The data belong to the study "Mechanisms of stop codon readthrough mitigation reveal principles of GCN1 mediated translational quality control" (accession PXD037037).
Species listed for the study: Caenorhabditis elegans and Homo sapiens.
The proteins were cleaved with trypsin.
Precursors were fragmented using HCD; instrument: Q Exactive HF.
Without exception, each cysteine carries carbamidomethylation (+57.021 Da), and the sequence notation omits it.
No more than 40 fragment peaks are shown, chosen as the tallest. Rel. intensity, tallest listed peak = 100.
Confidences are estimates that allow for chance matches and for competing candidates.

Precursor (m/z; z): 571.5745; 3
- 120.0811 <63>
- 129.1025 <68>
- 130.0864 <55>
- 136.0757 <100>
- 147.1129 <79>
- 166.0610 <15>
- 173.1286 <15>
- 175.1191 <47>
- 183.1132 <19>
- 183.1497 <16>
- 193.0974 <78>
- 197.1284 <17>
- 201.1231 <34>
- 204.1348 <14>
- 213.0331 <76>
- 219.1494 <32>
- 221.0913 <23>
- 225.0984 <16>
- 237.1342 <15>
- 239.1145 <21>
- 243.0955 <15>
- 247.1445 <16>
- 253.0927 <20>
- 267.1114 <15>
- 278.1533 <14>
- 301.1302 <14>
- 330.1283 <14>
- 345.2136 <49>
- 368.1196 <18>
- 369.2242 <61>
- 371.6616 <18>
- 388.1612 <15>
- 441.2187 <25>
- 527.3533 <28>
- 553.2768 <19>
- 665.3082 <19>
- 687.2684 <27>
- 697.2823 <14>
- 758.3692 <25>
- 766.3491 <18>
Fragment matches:
m/z 147.1129: y_1 +K
m/z 278.1533: y_2 +M
m/z 441.2187: y_3 +Y
m/z 665.3082: y_5 +SH
m/z 766.3491: y_6 +T
m/z 697.2823: y_11^2+
m/z 221.0913: b_2 +GY
m/z 687.2684: b_6
m/z 129.1025: y_1-H2O
m/z 130.0864: y_1-NH3
m/z 193.0974: a_2
m/z 368.1196: int. HDD
m/z 388.1612: int. SHY
m/z 136.0757: imm. Y
Plausible peptides:
1. GYVHDDMETSHYMK: very strong, 99%
Mods: none
Chemical formula: C73H105N19O25S2
Bond coverage: 8 of 13
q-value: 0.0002
Protein's organism: Caenorhabditis elegans
Order taken from the database: G1-Y2, H4-D6, M7-E8, S10-H11